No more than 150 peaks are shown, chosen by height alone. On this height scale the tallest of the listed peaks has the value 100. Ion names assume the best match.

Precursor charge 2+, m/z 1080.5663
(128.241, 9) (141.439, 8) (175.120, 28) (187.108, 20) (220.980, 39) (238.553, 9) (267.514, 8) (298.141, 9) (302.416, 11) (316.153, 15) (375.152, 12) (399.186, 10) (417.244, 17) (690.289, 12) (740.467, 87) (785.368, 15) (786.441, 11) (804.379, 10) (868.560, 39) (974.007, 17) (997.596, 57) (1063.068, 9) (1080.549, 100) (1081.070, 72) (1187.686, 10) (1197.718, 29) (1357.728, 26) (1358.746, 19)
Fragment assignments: 175.120 (y1 +R) | 417.244 (y3 +LE) | 740.467 (y6 +PII) | 868.560 (y7 +K) | 997.596 (y8 +E) | 1197.718 (y10 +SI) | 1357.728 (y11 +C(cam)) | 786.441 (y13++ +TL) | 316.153 (b3 +DVT) | 690.289 (b7) | 298.141 (b3-H2O) | 399.186 (b4-H2O) | 785.368 (b8-H2O) | 187.108 (a2) | 375.152 (internal TTGD)
Putative peptide: DVTTGDTLC(cam)SIEKPIILER, almost certain, 99%
Modified residues: carbamidomethylation on C9; Formula: C92H158N24O33S; Theoretical neutral mass: 2159.1144 Da; Precursor error: +1.7 ppm; Explained intensity: 55%; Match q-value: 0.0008; Measured neutral mass: 2159.118 Da

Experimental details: Digested with trypsin. Spectra from Orbitrap Fusion. Note that fragments of known charge are reported as if singly charged.